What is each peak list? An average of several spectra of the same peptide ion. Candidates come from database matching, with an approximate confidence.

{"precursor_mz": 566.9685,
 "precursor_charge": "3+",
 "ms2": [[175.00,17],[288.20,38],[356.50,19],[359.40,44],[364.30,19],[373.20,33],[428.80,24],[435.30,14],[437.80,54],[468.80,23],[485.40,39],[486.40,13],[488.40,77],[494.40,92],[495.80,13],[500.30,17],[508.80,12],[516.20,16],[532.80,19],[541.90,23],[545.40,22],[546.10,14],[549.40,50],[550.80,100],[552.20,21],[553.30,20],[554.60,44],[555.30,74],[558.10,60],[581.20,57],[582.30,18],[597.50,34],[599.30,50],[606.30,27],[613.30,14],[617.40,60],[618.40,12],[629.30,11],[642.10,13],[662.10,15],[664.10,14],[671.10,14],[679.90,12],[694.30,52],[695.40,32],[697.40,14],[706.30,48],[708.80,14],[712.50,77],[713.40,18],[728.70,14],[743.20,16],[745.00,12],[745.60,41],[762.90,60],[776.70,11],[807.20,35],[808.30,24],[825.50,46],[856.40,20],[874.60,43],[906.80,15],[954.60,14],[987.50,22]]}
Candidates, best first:
1) ELENIIIEQEEALR 0.99
Calculated mass: 1697.8836 Da
Intensity explained: 51%
Organism: Schizosaccharomyces pombe
Order not shown by the fragments: E1-I5
Interpreted peaks: {"288.20": "y2", "359.40": "y3", "437.80": "y7++", "488.40": "y4", "494.40": "y8++", "541.90": "b9++ or y9-H2O++", "550.80": "y9++", "597.50": "b10-H2O++", "599.30": "b5", "606.30": "b10++", "617.40": "y5", "618.40": "y5 iso1", "662.10": "b11-H2O++", "671.10": "b11++", "697.40": "b12-H2O++", "706.30": "b12++", "712.50": "b6", "713.40": "b6 iso1", "745.60": "y6", "762.90": "b13++", "825.50": "b7", "874.60": "y7", "954.60": "b8", "987.50": "y8"}

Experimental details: organism=Schizosaccharomyces pombe. Fragmentation was carried out by CID. Low-resolution MS/MS; allow 0.5 m/z on fragment masses.